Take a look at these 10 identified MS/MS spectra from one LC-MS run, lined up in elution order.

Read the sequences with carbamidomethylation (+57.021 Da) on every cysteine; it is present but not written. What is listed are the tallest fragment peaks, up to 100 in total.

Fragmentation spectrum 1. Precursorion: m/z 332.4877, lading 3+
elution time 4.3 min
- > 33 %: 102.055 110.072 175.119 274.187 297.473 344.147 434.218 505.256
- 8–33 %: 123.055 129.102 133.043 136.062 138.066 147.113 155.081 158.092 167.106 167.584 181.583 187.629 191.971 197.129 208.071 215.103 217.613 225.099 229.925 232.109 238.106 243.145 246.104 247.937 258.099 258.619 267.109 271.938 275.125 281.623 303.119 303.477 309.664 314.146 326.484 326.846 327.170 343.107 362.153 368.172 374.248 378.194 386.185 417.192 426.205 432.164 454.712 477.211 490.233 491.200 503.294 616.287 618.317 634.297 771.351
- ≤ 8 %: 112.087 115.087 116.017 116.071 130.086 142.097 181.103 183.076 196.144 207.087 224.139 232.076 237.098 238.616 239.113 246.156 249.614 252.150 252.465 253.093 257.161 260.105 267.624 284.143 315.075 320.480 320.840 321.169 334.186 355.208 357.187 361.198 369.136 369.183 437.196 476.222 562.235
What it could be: {"SHHEACVR": 0.99}
Fragment ions: 175.119 is y1 +R; 274.187 is y2 +V; 434.218 is y3 +C; 217.613 is y3²⁺; 505.256 is y4 +A; 634.297 is y5 +E; 771.351 is y6 +H; 386.185 is y6²⁺; 454.712 is y7²⁺ +H; 303.477 is y7³⁺; 225.099 is b2 +SH; 362.153 is b3 +H; 181.583 is b3²⁺; 491.200 is b4 +E; 246.104 is b4²⁺; 562.235 is b5 +A; 281.623 is b5²⁺; 158.092 is y1-NH3; 257.161 is y2-NH3; 417.192 is y3-NH3; 616.287 is y5-H2O; 207.087 is b2-H2O; 344.147 is b3-H2O; 237.098 is b4-H2O²⁺; 326.484 is precursor-H2O³⁺; 232.076 is internal-AC; 239.113 is internal-HE-CO; 260.105 is internal-CV; 267.109 is internal-HE; 275.125 is internal-HH; 102.055 is E immonium; 110.072 is H immonium; 112.087 is R-NH3 immonium; 133.043 is C(cam) immonium

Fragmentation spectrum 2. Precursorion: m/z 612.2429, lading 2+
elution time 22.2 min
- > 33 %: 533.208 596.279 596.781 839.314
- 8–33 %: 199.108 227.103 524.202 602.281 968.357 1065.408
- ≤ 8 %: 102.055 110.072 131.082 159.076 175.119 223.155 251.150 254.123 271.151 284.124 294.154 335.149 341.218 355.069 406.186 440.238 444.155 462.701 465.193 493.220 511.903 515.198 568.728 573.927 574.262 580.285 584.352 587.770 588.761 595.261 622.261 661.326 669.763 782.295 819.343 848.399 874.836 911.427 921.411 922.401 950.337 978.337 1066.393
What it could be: {"SAPEGCESACR": 0.99}
Fragment ions: 175.119 is y1 +R; 335.149 is y2 +C; 406.186 is y3 +A; 493.220 is y4 +S; 622.261 is y5 +E; 782.295 is y6 +C; 839.314 is y7 +G; 968.357 is y8 +E; 1065.408 is y9 +P; 533.208 is y9²⁺; 568.728 is y10²⁺ +A; 159.076 is b2 +SA; 950.337 is y8-H2O; 524.202 is y9-H2O²⁺; 131.082 is a2; 199.108 is internal-PE-CO; 227.103 is internal-PE; 284.124 is internal-PEG; 444.155 is internal-PEGC; 102.055 is E immonium

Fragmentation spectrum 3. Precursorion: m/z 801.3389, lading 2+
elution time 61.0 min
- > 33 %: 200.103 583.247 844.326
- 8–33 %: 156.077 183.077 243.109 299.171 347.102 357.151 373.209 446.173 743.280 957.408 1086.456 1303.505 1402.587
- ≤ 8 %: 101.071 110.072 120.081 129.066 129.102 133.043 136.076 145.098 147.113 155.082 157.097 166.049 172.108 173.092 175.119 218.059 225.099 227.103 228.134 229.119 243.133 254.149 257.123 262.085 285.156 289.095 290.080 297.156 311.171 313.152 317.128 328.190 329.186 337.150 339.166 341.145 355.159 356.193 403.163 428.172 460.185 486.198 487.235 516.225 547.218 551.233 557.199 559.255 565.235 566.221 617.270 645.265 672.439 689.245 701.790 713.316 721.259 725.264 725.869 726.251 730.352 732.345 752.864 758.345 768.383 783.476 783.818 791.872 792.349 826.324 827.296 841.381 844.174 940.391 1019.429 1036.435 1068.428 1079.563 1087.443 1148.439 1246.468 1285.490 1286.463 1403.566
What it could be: {"AQVGCEITCPENSH": 0.99}
Fragment ions: 156.077 is y1 +H; 243.109 is y2 +S; 357.151 is y3 +N; 486.198 is y4 +E; 583.247 is y5 +P; 743.280 is y6 +C; 844.326 is y7 +T; 957.408 is y8 +I; 1086.456 is y9 +E; 1303.505 is y11 +GC; 1402.587 is y12 +V; 701.790 is y12²⁺; 200.103 is b2 +AQ; 299.171 is b3 +V; 356.193 is b4 +G; 516.225 is b5 +C; 645.265 is b6 +E; 758.345 is b7 +I; 1019.429 is b9 +TC; 225.099 is y2-H2O; 565.235 is y5-H2O; 566.221 is y5-NH3; 725.264 is y6-H2O; 726.251 is y6-NH3; 826.324 is y7-H2O; 827.296 is y7-NH3; 940.391 is y8-NH3; 1285.490 is y11-H2O; 183.077 is b2-NH3; 339.166 is b4-NH3; 841.381 is b8-H2O; 172.108 is a2; 617.270 is a6; 730.352 is a7; 129.102 is internal-VG-CO; 157.097 is internal-VG; 218.059 is internal-GC; 227.103 is internal-PE; 228.134 is internal-QV; 243.133 is internal-EI; 262.085 is internal-TC; 285.156 is internal-QVG; 290.080 is internal-CE; 317.128 is internal-VGC; 341.145 is internal-PEN; 347.102 is internal-GCE; 403.163 is internal-CEI; 446.173 is internal-VGCE; 460.185 is internal-GCEI; 101.071 is Q immonium; 110.072 is H immonium; 133.043 is C(cam) immonium

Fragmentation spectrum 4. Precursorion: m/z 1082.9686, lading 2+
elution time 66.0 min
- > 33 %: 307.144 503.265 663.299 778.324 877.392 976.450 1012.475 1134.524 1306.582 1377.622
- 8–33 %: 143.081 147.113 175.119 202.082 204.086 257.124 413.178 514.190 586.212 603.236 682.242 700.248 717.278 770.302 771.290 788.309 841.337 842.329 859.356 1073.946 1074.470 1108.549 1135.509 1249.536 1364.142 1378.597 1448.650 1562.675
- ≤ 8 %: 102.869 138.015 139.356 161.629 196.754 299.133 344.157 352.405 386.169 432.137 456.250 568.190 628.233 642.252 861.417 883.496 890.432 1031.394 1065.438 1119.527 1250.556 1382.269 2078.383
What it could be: {"AANSSGDGGAAGDGTVVDCPVCK": 0.99}
Fragment ions: 147.113 is y1 +K; 307.144 is y2 +C; 503.265 is y4 +PV; 663.299 is y5 +C; 778.324 is y6 +D; 877.392 is y7 +V; 976.450 is y8 +V; 1134.524 is y10 +GT; 1249.536 is y11 +D; 1306.582 is y12 +G; 1377.622 is y13 +A; 1448.650 is y14 +A; 1562.675 is y16 +GG; 143.081 is b2 +AA; 257.124 is b3 +N; 344.157 is b4 +S; 603.236 is b7 +SGD; 717.278 is b9 +GG; 788.309 is b10 +A; 859.356 is b11 +A; 1031.394 is b13 +GD; 413.178 is b5-H2O; 586.212 is b7-NH3; 642.252 is b8-H2O; 700.248 is b9-NH3; 770.302 is b10-H2O; 771.290 is b10-NH3; 841.337 is b11-H2O; 842.329 is b11-NH3; 1073.946 is precursor-H2O²⁺; 1074.470 is precursor-NH3²⁺; 202.082 is internal-NS

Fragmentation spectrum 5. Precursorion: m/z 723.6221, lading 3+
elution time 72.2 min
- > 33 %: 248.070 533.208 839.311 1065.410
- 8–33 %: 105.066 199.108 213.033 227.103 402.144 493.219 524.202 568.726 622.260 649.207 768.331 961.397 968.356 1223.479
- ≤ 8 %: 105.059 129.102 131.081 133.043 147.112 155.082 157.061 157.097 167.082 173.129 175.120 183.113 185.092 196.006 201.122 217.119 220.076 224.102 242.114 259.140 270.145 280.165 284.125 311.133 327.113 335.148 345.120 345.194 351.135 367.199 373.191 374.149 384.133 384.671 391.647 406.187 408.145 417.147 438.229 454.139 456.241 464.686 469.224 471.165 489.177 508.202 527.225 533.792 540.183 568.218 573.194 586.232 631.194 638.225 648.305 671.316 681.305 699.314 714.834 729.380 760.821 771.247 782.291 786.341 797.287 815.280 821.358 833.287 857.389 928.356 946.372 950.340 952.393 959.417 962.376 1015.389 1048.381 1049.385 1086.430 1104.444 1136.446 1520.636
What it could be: {"SCPGSCPSLSAPEGCESACR": 0.99}
Fragment ions: 175.120 is y1 +R; 335.148 is y2 +C; 406.187 is y3 +A; 493.219 is y4 +S; 622.260 is y5 +E; 782.291 is y6 +C; 391.647 is y6²⁺; 839.311 is y7 +G; 968.356 is y8 +E; 1065.410 is y9 +P; 533.208 is y9²⁺; 1136.446 is y10 +A; 568.726 is y10²⁺; 1223.479 is y11 +S; 1520.636 is y14 +PSL; 760.821 is y14²⁺; 961.397 is y18²⁺; 248.070 is b2 +SC; 345.120 is b3 +P; 402.144 is b4 +G; 489.177 is b5 +S; 649.207 is b6 +C; 833.287 is b8 +PS; 946.372 is b9 +L; 1104.444 is b11 +SA; 950.340 is y8-H2O; 1048.381 is y9-NH3; 524.202 is y9-H2O²⁺; 952.393 is y18-H2O²⁺; 327.113 is b3-H2O; 384.133 is b4-H2O; 471.165 is b5-H2O; 631.194 is b6-H2O; 815.280 is b8-H2O; 928.356 is b9-H2O; 1015.389 is b10-H2O; 1086.430 is b11-H2O; 220.076 is a2; 374.149 is a4; 155.082 is internal-PG; 157.097 is internal-PS-CO; 167.082 is internal-PS-H2O; 173.129 is internal-SL-CO; 183.113 is internal-SL-H2O; 185.092 is internal-PS; 199.108 is internal-PE-CO; 201.122 is internal-SL; 224.102 is internal-PGS-H2O; 227.103 is internal-PE; 242.114 is internal-PGS; 284.125 is internal-PEG; 573.194 is internal-PEGCE; 586.232 is internal-PGSCPS; 133.043 is C(cam) immonium; 1049.385 is y9-NH3+i

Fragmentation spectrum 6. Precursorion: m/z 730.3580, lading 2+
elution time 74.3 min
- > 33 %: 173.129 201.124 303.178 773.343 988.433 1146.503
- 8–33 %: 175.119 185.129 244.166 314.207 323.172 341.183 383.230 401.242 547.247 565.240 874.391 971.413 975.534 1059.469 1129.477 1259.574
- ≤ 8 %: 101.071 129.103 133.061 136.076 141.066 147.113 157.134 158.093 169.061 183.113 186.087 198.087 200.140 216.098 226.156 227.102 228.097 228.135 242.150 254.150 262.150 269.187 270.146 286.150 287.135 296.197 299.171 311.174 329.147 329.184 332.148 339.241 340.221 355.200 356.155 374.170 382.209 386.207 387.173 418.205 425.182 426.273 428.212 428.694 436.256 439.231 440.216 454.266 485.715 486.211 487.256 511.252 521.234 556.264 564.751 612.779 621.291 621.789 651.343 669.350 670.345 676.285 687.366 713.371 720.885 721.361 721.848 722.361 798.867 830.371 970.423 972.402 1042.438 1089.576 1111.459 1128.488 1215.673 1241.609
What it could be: {"SLLSANTPEEDQR": 0.99}
Fragment ions: 175.119 is y1 +R; 303.178 is y2 +Q; 418.205 is y3 +D; 547.247 is y4 +E; 676.285 is y5 +E; 773.343 is y6 +P; 387.173 is y6²⁺; 874.391 is y7 +T; 988.433 is y8 +N; 1059.469 is y9 +A; 1146.503 is y10 +S; 201.124 is b2 +SL; 314.207 is b3 +L; 401.242 is b4 +S; 687.366 is b7 +ANT; 158.093 is y1-NH3; 286.150 is y2-NH3; 428.694 is y7-H2O²⁺; 970.423 is y8-H2O; 971.413 is y8-NH3; 485.715 is y8-H2O²⁺; 486.211 is y8-NH3²⁺; 1042.438 is y9-NH3; 521.234 is y9-H2O²⁺; 1128.488 is y10-H2O; 1129.477 is y10-NH3; 564.751 is y10-H2O²⁺; 565.240 is y10-NH3²⁺; 621.291 is y11-H2O²⁺; 621.789 is y11-NH3²⁺; 183.113 is b2-H2O; 296.197 is b3-H2O; 383.230 is b4-H2O; 454.266 is b5-H2O; 669.350 is b7-H2O; 670.345 is b7-NH3; 173.129 is a2; 721.848 is precursor-NH3²⁺; 186.087 is internal-AN; 198.087 is internal-NT-H2O; 216.098 is internal-NT; 227.102 is internal-PE; 287.135 is internal-ANT; 374.170 is internal-SANT; 101.071 is Q immonium

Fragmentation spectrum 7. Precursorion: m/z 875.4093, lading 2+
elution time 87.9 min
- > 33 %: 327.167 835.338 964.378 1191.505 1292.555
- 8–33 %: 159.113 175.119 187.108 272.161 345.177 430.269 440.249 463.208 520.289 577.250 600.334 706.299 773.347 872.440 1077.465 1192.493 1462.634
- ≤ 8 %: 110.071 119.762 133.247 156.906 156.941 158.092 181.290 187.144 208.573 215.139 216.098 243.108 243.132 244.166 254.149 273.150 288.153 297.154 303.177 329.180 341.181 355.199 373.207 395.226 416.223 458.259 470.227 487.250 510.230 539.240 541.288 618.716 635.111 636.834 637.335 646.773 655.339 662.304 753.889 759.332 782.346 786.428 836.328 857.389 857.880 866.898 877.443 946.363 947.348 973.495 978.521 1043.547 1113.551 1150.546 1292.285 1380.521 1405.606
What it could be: {"SVTGLTNIEEENCQR": 0.99}
Fragment ions: 175.119 is y1 +R; 303.177 is y2 +Q; 463.208 is y3 +C; 577.250 is y4 +N; 706.299 is y5 +E; 835.338 is y6 +E; 964.378 is y7 +E; 1077.465 is y8 +I; 539.240 is y8²⁺; 1191.505 is y9 +N; 1292.555 is y10 +T; 646.773 is y10²⁺; 1462.634 is y12 +GL; 782.346 is y13²⁺ +T; 187.108 is b2 +SV; 288.153 is b3 +T; 345.177 is b4 +G; 458.259 is b5 +L; 786.428 is b8 +TNI; 158.092 is y1-NH3; 946.363 is y7-H2O; 947.348 is y7-NH3; 773.347 is y13-H2O²⁺; 327.167 is b4-H2O; 440.249 is b5-H2O; 541.288 is b6-H2O; 655.339 is b7-H2O; 159.113 is a2; 430.269 is a5; 866.898 is precursor-NH3²⁺; 187.144 is internal-LT-CO; 215.139 is internal-LT; 216.098 is internal-TN; 243.132 is internal-IE; 254.149 is internal-TGL-H2O; 272.161 is internal-TGL; 329.180 is internal-LTN; 373.207 is internal-TGLT

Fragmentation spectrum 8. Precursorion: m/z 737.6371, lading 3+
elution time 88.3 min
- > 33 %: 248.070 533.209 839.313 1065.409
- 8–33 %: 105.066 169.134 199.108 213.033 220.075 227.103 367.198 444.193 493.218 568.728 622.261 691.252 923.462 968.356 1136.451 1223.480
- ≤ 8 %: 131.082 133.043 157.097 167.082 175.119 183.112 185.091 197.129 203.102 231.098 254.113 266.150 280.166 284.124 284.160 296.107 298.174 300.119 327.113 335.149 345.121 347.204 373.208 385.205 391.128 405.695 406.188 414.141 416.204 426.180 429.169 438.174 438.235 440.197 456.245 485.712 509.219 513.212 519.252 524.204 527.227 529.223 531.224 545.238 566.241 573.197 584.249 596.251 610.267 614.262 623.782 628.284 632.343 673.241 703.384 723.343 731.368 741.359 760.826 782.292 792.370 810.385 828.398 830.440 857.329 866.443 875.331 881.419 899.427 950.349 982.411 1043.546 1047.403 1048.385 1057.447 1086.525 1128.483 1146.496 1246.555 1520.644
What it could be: {"SCPVSCPSLSAPEGCESACR": 0.99}
Fragment ions: 175.119 is y1 +R; 335.149 is y2 +C; 406.188 is y3 +A; 493.218 is y4 +S; 622.261 is y5 +E; 782.292 is y6 +C; 839.313 is y7 +G; 968.356 is y8 +E; 1065.409 is y9 +P; 533.209 is y9²⁺; 1136.451 is y10 +A; 568.728 is y10²⁺; 1223.480 is y11 +S; 1520.644 is y14 +PSL; 760.826 is y14²⁺; 982.411 is y18²⁺; 248.070 is b2 +SC; 345.121 is b3 +P; 444.193 is b4 +V; 531.224 is b5 +S; 691.252 is b6 +C; 875.331 is b8 +PS; 1146.496 is b11 +LSA; 950.349 is y8-H2O; 1047.403 is y9-H2O; 1048.385 is y9-NH3; 524.204 is y9-H2O²⁺; 327.113 is b3-H2O; 426.180 is b4-H2O; 513.212 is b5-H2O; 673.241 is b6-H2O; 857.329 is b8-H2O; 1057.447 is b10-H2O; 1128.483 is b11-H2O; 220.075 is a2; 157.097 is internal-PS-CO; 167.082 is internal-PS-H2O; 169.134 is internal-PV-CO; 185.091 is internal-PS; 197.129 is internal-PV; 199.108 is internal-PE-CO; 227.103 is internal-PE; 266.150 is internal-PVS-H2O; 280.166 is internal-PSL-H2O; 284.124 is internal-PEG; 284.160 is internal-PVS; 298.174 is internal-PSL; 385.205 is internal-PSLS; 456.245 is internal-PSLSA; 573.197 is internal-PEGCE; 133.043 is C(cam) immonium

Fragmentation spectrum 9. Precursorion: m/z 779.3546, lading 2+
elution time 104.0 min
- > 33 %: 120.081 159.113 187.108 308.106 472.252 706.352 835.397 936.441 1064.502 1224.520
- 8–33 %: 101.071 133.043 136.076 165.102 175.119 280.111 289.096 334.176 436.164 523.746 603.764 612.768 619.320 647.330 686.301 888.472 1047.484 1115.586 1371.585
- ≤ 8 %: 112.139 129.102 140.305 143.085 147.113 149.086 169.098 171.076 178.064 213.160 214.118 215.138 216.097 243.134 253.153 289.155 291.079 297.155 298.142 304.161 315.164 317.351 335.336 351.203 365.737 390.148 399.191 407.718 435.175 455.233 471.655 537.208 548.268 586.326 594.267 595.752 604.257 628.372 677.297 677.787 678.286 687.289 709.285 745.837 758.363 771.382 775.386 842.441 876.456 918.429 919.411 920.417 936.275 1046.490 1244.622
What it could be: {"SVFCQTESFPAER": 0.99}
Fragment ions: 175.119 is y1 +R; 304.161 is y2 +E; 472.252 is y4 +PA; 619.320 is y5 +F; 706.352 is y6 +S; 835.397 is y7 +E; 936.441 is y8 +T; 1064.502 is y9 +Q; 1224.520 is y10 +C; 612.768 is y10²⁺; 1371.585 is y11 +F; 686.301 is y11²⁺; 187.108 is b2 +SV; 334.176 is b3 +F; 918.429 is y8-H2O; 919.411 is y8-NH3; 1046.490 is y9-H2O; 1047.484 is y9-NH3; 523.746 is y9-H2O²⁺; 603.764 is y10-H2O²⁺; 677.297 is y11-H2O²⁺; 677.787 is y11-NH3²⁺; 169.098 is b2-H2O; 604.257 is b5-H2O; 159.113 is a2; 280.111 is internal-FC-CO; 289.096 is internal-CQ; 298.142 is internal-PAE; 308.106 is internal-FC; 436.164 is internal-FCQ; 101.071 is Q immonium; 120.081 is F immonium; 133.043 is C(cam) immonium; 678.286 is y11-NH3²⁺+i; 920.417 is y8-NH3+i

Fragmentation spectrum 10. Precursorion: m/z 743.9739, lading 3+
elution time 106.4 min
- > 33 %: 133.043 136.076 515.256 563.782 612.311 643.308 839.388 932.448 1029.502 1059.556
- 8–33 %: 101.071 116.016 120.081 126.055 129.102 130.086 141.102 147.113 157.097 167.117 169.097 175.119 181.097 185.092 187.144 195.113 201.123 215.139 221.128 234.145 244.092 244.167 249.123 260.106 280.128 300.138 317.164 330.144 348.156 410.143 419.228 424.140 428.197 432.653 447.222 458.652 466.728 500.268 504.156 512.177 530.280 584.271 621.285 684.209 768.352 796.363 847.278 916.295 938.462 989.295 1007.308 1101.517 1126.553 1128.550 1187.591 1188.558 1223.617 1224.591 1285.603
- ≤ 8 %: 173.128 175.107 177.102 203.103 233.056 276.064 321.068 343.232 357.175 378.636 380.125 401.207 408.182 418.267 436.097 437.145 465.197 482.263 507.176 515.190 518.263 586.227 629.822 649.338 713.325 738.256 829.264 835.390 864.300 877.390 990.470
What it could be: {"TFDCCYCPPPPCQEAISK": 0.99}
Fragment ions: 147.113 is y1 +K; 234.145 is y2 +S; 418.267 is y4 +AI; 835.390 is y7 +CQE; 932.448 is y8 +P; 466.728 is y8²⁺; 1029.502 is y9 +P; 515.256 is y9²⁺; 1126.553 is y10 +P; 563.782 is y10²⁺; 1223.617 is y11 +P; 612.311 is y11²⁺; 249.123 is b2 +TF; 684.209 is b5 +DCC; 847.278 is b6 +Y; 1007.308 is b7 +C; 129.102 is y1-H2O; 130.086 is y1-NH3; 201.123 is y4-NH3²⁺; 530.280 is y5-NH3; 829.264 is b6-H2O; 989.295 is b7-H2O; 221.128 is a2; 167.117 is internal-PP-CO; 195.113 is internal-PP; 276.064 is internal-DC; 321.068 is internal-CC; 436.097 is internal-DCC; 515.190 is internal-PCQE; 586.227 is internal-PCQEA; 101.071 is Q immonium; 120.081 is F immonium; 133.043 is C(cam) immonium; 136.076 is Y immonium

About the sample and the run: The sample was prepared from Homo sapiens. The sample: material: colorectal tissue, microdissected cells (FFPE); clinical group: adenoma. Fragmentation: HCD.